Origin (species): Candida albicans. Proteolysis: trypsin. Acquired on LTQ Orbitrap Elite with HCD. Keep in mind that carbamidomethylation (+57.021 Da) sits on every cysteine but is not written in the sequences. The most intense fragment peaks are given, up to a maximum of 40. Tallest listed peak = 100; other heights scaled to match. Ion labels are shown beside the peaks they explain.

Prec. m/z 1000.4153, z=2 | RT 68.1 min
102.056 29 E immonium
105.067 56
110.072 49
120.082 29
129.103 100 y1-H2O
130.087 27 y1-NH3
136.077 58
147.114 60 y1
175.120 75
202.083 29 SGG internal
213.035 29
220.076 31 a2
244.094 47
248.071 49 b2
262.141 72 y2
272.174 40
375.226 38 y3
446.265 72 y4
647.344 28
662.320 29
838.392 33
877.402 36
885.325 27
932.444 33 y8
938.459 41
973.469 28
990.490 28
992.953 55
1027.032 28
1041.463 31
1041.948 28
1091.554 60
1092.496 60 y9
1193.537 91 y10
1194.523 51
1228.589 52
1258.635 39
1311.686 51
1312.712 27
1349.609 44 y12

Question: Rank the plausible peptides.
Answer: SCSGGSDGVTCGENWAIDK
Confidence: secure

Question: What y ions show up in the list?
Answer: y1, y2, y3, y4, y8, y9, y10 and y12.

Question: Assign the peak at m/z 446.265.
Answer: m/z 446.265 represents y4, namely the last 4 residues (AIDK), charge 1+.

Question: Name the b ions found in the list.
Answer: b2.

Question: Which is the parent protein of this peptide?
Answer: Mannan endo-1,6-alpha-mannosidase DFG5 (DFG5, Q5ACZ2), residues 350 to 368.